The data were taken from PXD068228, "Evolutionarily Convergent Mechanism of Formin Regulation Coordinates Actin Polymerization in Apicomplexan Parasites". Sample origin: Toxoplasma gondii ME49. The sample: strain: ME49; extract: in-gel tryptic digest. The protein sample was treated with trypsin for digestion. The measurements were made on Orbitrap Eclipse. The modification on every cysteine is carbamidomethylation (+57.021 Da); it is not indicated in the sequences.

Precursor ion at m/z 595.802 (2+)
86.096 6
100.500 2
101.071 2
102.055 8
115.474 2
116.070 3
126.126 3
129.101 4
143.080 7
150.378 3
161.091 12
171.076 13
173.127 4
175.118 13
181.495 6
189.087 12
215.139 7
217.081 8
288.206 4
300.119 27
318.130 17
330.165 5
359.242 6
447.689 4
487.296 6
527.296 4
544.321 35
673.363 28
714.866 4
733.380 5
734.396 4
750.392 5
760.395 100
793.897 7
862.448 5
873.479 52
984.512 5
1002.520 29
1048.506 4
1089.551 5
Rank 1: TSELSEGQALR
Conf.: confident, 99%
Modified residues: none
Elemental formula: C48H83N15O20
Calculated monoisotopic mass: 1189.5939 Da
Protein: Uncharacterized protein (TGME49_275490, S8EZ80)
Residues: 252-262
Measured neutral mass: 1189.589 Da
Fragment annotation:
- immonium L/I, 86.096
- immonium Q, 101.071
- immonium E, 102.055
- a2, 161.091
- b2-H2O, 171.076
- y1, 175.118
- b2, 189.087
- int. SE, 217.081
- y2, 288.206
- b3-H2O, 300.119
- b3, 318.130
- int. SEL, 330.165
- y3, 359.242
- y4, 487.296
- y5-NH3, 527.296
- y5, 544.321
- y6, 673.363
- y7, 760.395
- y8, 873.479
- y9-H2O, 984.512
- y9, 1002.520
- y10, 1089.551